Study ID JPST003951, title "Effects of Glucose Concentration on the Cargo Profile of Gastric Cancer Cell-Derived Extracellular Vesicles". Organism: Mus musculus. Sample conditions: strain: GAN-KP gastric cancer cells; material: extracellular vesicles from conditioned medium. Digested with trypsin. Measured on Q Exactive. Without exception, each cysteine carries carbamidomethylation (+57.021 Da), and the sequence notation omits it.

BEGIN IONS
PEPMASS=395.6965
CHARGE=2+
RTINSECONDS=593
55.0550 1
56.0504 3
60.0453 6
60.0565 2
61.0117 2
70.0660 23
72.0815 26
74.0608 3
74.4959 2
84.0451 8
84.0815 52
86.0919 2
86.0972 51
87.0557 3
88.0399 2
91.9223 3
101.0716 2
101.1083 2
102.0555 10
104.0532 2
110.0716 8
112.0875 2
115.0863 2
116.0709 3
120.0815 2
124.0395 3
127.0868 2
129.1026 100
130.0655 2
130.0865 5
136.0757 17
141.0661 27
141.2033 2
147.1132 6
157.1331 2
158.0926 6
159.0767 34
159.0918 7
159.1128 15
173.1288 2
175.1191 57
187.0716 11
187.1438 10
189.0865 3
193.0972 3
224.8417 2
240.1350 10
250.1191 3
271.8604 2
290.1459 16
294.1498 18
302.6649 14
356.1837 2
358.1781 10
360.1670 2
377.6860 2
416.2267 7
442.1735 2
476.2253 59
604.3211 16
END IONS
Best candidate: unknown